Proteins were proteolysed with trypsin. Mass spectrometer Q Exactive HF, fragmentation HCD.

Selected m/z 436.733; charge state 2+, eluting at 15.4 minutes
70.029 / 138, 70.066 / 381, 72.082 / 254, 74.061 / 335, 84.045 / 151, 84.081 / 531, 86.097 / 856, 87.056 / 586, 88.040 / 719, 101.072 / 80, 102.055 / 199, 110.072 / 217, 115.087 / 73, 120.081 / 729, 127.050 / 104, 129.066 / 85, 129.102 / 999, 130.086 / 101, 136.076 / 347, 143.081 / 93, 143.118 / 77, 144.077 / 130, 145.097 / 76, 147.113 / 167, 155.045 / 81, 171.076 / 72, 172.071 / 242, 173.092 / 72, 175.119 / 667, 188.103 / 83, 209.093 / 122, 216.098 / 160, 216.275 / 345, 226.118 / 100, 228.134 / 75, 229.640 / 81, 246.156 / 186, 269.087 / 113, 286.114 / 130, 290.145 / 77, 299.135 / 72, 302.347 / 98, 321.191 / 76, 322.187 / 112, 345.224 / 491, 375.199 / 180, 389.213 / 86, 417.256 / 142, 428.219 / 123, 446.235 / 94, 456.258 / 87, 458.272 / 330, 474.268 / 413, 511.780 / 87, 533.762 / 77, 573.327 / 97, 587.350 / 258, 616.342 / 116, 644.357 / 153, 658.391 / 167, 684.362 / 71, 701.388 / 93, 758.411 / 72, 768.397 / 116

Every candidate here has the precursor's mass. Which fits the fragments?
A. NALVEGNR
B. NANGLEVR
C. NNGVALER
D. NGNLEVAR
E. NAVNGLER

D (NGNLEVAR).

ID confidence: confident, 99%
Fragment matches: 175.119 is y1 +R; 246.156 is y2 +A; 345.224 is y3 +V; 474.268 is y4 +E; 587.350 is y5 +L; 701.388 is y6 +N; 758.411 is y7 +G; 172.071 is b2 +NG; 286.114 is b3 +N; 456.258 is y4-H2O; 684.362 is y6-NH3; 155.045 is b2-NH3; 269.087 is b3-NH3; 87.056 is a1; 144.077 is a2; 428.219 is prec-NH3²⁺; 72.082 is imm(V); 84.045 is imm(E-H2O); 86.097 is imm(L/I); 102.055 is imm(E)